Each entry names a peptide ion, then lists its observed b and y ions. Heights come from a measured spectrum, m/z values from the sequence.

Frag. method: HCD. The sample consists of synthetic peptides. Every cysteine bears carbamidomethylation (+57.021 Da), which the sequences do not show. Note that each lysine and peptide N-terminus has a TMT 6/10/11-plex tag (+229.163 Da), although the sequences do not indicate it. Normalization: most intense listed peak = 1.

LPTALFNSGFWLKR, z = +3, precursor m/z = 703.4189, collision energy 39
175.119 / 0.210 = y1
323.234 / 0.020 = y3^2
343.254 / 0.950 = b1
416.274 / 0.030 = y4^2
440.307 / 0.010 = b2
489.808 / 0.020 = y5^2
518.319 / 0.040 = y6^2
532.377 / 0.020 = y2
541.355 / 0.040 = b3
561.835 / 0.040 = y7^2
612.392 / 0.170 = b4
618.856 / 0.050 = y8^2
645.461 / 0.030 = y3
692.390 / 0.090 = y9^2
725.476 / 0.190 = b5
748.932 / 0.070 = y10^2
784.451 / 0.090 = y11^2
831.540 / 0.040 = y4
834.975 / 0.090 = y12^2
872.544 / 0.050 = b6
883.501 / 1.000 = y13^2
967.569 / 0.050 = b13^2
986.587 / 0.020 = b7
1035.630 / 0.040 = y6
1122.662 / 0.040 = y7
1130.641 / 0.020 = b9
1236.705 / 0.060 = y8
1277.709 / 0.010 = b10
1383.773 / 0.050 = y9
1496.858 / 0.010 = y10

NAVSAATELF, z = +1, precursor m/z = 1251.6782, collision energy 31
279.170 / 0.020 = y2
344.213 / 0.290 = b1
415.250 / 0.720 = b2
514.319 / 1.000 = b3
601.351 / 0.680 = b4
672.388 / 0.730 = b5
743.425 / 0.780 = b6
844.473 / 0.410 = b7
973.515 / 0.720 = b8
1086.599 / 0.370 = b9

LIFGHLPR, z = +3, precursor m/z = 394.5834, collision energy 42
175.119 / 0.460 = y1
261.661 / 0.060 = y4^2
272.172 / 0.450 = y2
343.254 / 1.000 = b1
456.338 / 0.490 = b2
522.315 / 0.060 = y4
579.336 / 0.090 = y5
603.407 / 0.150 = b3
660.428 / 0.130 = b4
726.405 / 0.030 = y6

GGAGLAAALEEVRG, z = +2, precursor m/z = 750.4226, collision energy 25
287.192 / 0.090 = b1
331.209 / 1.000 = y3
344.213 / 0.070 = b2
415.250 / 0.140 = b3
460.251 / 0.350 = y4
472.272 / 0.100 = b4
585.356 / 0.190 = b5
656.393 / 0.160 = b6
702.378 / 0.090 = y6
712.907 / 0.840 = b13^2
727.430 / 0.250 = b7
773.415 / 0.150 = y7
798.467 / 0.290 = b8
844.452 / 0.130 = y8
911.551 / 0.190 = b9
915.489 / 0.160 = y9
1040.594 / 0.300 = b10
1085.595 / 0.160 = y11
1169.636 / 0.570 = b11
1213.654 / 0.070 = y13

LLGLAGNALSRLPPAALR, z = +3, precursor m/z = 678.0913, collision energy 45
175.119 / 0.740 = y1
264.169 / 0.030 = y5^2
288.203 / 0.040 = y2
312.695 / 0.040 = y6^2
343.254 / 1.000 = b1
359.240 / 0.050 = y3
430.277 / 0.050 = y4
447.288 / 0.020 = y8^2
456.338 / 0.420 = b2
513.360 / 0.430 = b3
527.330 / 0.190 = y5
547.346 / 0.020 = y10^2
624.383 / 0.600 = y6
626.444 / 0.410 = b4
639.886 / 0.050 = y12^2
648.404 / 0.220 = b11^2
697.481 / 0.220 = b5
703.915 / 0.030 = y14^2
704.945 / 0.060 = b12^2
737.467 / 0.200 = y7
753.472 / 0.040 = b13^2
754.502 / 0.240 = b6
788.968 / 0.120 = y16^2
801.998 / 0.030 = b14^2
837.517 / 0.100 = b15^2
845.510 / 0.140 = y17^2
868.545 / 0.230 = b7
873.035 / 0.030 = b16^2
929.577 / 0.030 = b17^2
939.582 / 0.270 = b8
1052.667 / 0.040 = b9
1139.699 / 0.040 = b10
1278.764 / 0.030 = y12
1674.026 / 0.030 = b15

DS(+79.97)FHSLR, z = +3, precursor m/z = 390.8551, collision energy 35
175.119 / 0.270 = y1
256.651 / 0.290 = y4^2
288.203 / 0.120 = y2
330.185 / 0.020 = y5^2
345.197 / 0.130 = b1
375.235 / 1.000 = y3
512.195 / 0.010 = b2
512.294 / 0.210 = y4

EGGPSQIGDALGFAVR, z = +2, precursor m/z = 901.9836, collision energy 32
175.119 / 0.400 = y1
359.213 / 0.500 = b1
416.234 / 0.200 = b2
473.256 / 0.300 = b3
549.314 / 0.100 = y5
657.341 / 0.100 = b5
733.436 / 1.000 = y7
785.399 / 0.300 = b6
898.483 / 0.200 = b7
905.484 / 0.200 = y9
1018.568 / 0.100 = y10
1070.532 / 0.600 = b9
1141.569 / 0.100 = b10
1330.711 / 0.100 = y13
1444.754 / 0.300 = y15

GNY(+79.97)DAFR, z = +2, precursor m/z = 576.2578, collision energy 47
175.119 / 1.000 = y1
287.192 / 0.150 = b1
322.187 / 0.140 = y2
393.224 / 0.760 = y3
401.235 / 0.330 = b2
508.251 / 0.040 = y4
644.264 / 0.140 = b3
751.281 / 0.010 = y5
759.291 / 0.660 = b4
830.328 / 0.080 = b5
865.324 / 0.020 = y6

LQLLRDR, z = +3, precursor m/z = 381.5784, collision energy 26
175.119 / 0.680 = y1
280.169 / 0.050 = y4^2
290.146 / 0.210 = y2
336.711 / 0.050 = y5^2
343.254 / 0.280 = b1
400.741 / 0.180 = y6^2
427.295 / 0.140 = b5^2
446.247 / 0.030 = y3
471.313 / 0.790 = b2
484.808 / 1.000 = b6^2
584.397 / 0.420 = b3
697.481 / 0.040 = b4

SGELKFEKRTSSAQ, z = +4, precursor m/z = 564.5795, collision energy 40
147.076 / 1.000 = y1
218.114 / 0.230 = y2
305.146 / 0.023 = y3
317.202 / 0.149 = b1
374.224 / 0.092 = b2
392.178 / 0.011 = y4
487.308 / 0.632 = b5^2
493.225 / 0.011 = y5
503.266 / 0.448 = b3
503.796 / 0.598 = y7^2
536.331 / 0.310 = b8^3
547.323 / 0.057 = y10^3
560.842 / 0.402 = b6^2
568.317 / 0.034 = y8^2
585.017 / 0.172 = y11^3
588.364 / 0.046 = b9^3
625.363 / 0.310 = b7^2
628.031 / 0.080 = y12^3
641.851 / 0.046 = y9^2
647.039 / 0.115 = y13^3
649.326 / 0.034 = y6
651.057 / 0.057 = b11^3
680.068 / 0.138 = b12^3
703.747 / 0.080 = b13^3
820.480 / 0.023 = y10^2
877.022 / 0.023 = y11^2
970.054 / 0.057 = y13^2
1006.584 / 0.034 = y7
1282.695 / 0.011 = y9